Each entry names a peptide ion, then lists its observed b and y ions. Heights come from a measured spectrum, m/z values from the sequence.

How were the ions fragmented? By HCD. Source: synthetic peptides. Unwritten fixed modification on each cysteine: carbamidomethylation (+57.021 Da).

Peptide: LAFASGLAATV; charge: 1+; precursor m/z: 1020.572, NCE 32
118.086|1 y1,
185.128|28 b2,
219.134|11 y2,
332.197|51 b3,
403.234|29 b4,
490.266|7 b5,
547.287|100 b6,
660.372|41 b7,
731.409|29 b8,
802.446|6 b9,
903.493|1 b10

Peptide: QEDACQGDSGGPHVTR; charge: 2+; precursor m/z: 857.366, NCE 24
175.119|38 y1,
258.108|38 b2,
276.167|55 y2,
375.235|26 y3,
444.173|35 b4,
609.347|40 y5,
666.368|24 y6,
671.302|28 y13++,
723.390|29 y7,
728.815|59 y14++,
810.422|100 y8,
904.310|35 b8,
982.470|78 y10,
1110.529|49 y11,
1270.559|27 y12,
1456.623|35 y14

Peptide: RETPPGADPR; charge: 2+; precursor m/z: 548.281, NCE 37
175.119|12 y1,
272.172|100 y2,
286.151|1 b2,
387.199|3 y3,
612.310|1 y6,
638.326|1 b6,
709.363|2 y7,
810.410|1 y8,
824.390|55 b8,
939.453|1 y9

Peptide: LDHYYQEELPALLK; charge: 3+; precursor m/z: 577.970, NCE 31
147.113|10 y1,
187.144|2 y3++,
229.118|2 b2,
260.197|9 y2,
271.189|24 y5++,
327.731|3 y6++,
366.177|12 b3,
373.281|8 y3,
410.685|6 b6++,
444.318|7 y4,
475.206|7 b7++,
529.241|18 b4,
539.727|6 b8++,
541.371|100 y5,
654.455|23 y6,
692.304|17 b5,
783.497|16 y7,
820.362|14 b6,
912.540|15 y8,
949.405|14 b7,
1078.448|18 b8

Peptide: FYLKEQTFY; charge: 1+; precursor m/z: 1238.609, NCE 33
311.139|100 b2,
329.150|4 y2,
424.223|28 b3,
552.318|12 b4,
681.361|59 b5,
809.419|26 b6,
815.393|26 y6,
910.467|19 b7,
928.477|13 y7,
1057.535|9 b8

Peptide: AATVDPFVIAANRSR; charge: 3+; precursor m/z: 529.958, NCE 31
143.081|13 b2,
175.119|2 y1,
244.129|9 b3,
262.151|1 y2,
302.170|1 y5++,
337.688|1 y6++,
343.198|1 b4,
394.230|2 y7++,
418.252|1 y3,
443.764|3 y8++,
458.225|1 b5,
517.299|4 y9++,
565.825|100 y10++,
603.332|1 y5,
623.339|52 y11++,
663.862|1 b13++,
672.873|19 y12++,
674.369|2 y6,
723.397|26 y13++,
758.915|3 y14++,
787.453|1 y7,
886.522|1 y8,
1033.590|1 y9,
1130.643|1 y10

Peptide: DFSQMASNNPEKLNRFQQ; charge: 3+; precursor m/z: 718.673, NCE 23
147.076|11 y1,
263.103|30 b2,
275.135|1 y2,
350.135|9 b3,
467.267|1 y7++,
478.193|8 b4,
578.305|1 y4,
580.315|8 y9++,
609.234|8 b5,
637.336|5 y10++,
680.271|1 b6,
692.347|4 y5,
694.357|8 y11++,
737.873|39 y12++,
773.392|85 y13++,
805.432|3 y6,
838.912|100 y14++,
902.942|28 y15++,
940.441|1 b16++,
946.458|77 y16++,
1004.471|6 b17++,
1159.622|2 y9

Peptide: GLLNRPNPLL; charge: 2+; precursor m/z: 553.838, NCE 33
132.102|4 y1,
171.113|10 b2,
245.186|2 y2,
277.674|1 b5++,
284.197|3 b3,
326.200|1 b6++,
342.239|11 y3,
383.222|12 b7++,
398.240|1 b4,
431.748|27 b8++,
456.282|1 y4,
488.290|3 b9++,
553.334|2 y5,
554.341|13 b5,
651.394|7 b6,
765.437|100 b7,
823.478|22 y7,
862.489|4 b8,
936.562|22 y8,
975.573|6 b9

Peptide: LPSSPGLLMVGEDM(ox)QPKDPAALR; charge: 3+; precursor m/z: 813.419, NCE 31
175.119|13 y1,
211.144|21 b2,
298.176|10 b3,
359.240|2 y3,
385.208|18 b4,
434.256|9 y8++,
527.330|100 y5,
539.282|4 b6,
571.803|12 y10++,
642.357|8 y6,
652.366|8 b7,
722.348|30 y13++,
765.451|4 b8,
771.883|21 y14++,
837.403|27 y15++,
867.505|31 y8,
893.945|28 y16++,
896.491|5 b9,
950.487|9 y17++,
956.463|6 b18++,
978.998|10 y18++,
1027.524|45 y19++,
1071.040|9 y20++,
1114.556|8 y21++,
1443.686|11 b14,
1443.690|11 y13

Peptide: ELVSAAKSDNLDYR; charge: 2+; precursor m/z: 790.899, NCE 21
243.134|6 b2,
338.182|100 y2,
500.271|4 b5,
571.309|7 b6,
620.302|15 y11++,
669.836|22 y12++,
680.336|14 y5,
726.378|14 y13++,
882.395|29 y7,
901.463|14 b9,
1010.490|17 y8,
1081.527|17 y9,
1152.564|7 y10,
1239.596|13 y11,
1243.616|82 b12

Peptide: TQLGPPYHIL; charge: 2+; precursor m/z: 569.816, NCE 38
132.102|4 y1,
230.114|100 b2,
245.186|6 y2,
343.198|9 b3,
370.211|4 y6++,
382.245|27 y3,
455.263|1 y8++,
497.272|1 b5,
545.308|3 y4,
642.361|14 y5,
739.414|52 y6,
796.435|16 y7,
909.519|11 y8

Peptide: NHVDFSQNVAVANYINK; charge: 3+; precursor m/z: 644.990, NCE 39
147.113|37 y1,
252.109|100 b2,
261.156|73 y2,
307.140|2 b5++,
350.656|9 b6++,
351.178|65 b3,
374.240|31 y3,
414.685|3 b7++,
466.204|63 b4,
471.707|14 b8++,
521.241|5 b9++,
537.303|19 y4,
613.273|67 b5,
651.346|17 y5,
700.305|24 b6,
722.383|38 y6,
734.383|10 y13++,
821.452|19 y7,
828.363|28 b7,
892.489|31 y8,
942.406|35 b8,
991.557|7 y9,
1041.475|3 b9,
1112.512|3 b10

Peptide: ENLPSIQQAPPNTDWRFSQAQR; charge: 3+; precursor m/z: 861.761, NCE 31
175.119|5 y1,
244.093|28 b2,
303.178|1 y2,
357.177|5 b3,
374.215|1 y3,
539.781|26 y8++,
541.262|1 b5,
589.305|2 y5,
647.818|1 y10++,
654.346|1 b6,
704.839|2 y11++,
736.374|2 y6,
753.366|6 y12++,
782.404|1 b7,
801.892|100 y13++,
837.411|42 y14++,
901.440|27 y15++,
910.463|1 b8,
965.469|40 y16++,
981.500|2 b9,
1022.011|10 y17++,
1065.527|15 y18++,
1078.553|11 b10,
1078.554|11 y8,
1105.535|8 b19++,
1114.054|59 y19++,
1170.596|2 y20++

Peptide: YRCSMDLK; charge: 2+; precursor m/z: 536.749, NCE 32
147.113|34 y1,
260.197|44 y2,
284.121|1 b4++,
320.172|3 b2,
375.224|1 y3,
407.155|5 b6++,
506.264|2 y4,
567.234|2 b4,
593.296|1 y5,
698.275|4 b5,
753.327|2 y6,
813.302|100 b6,
926.386|12 b7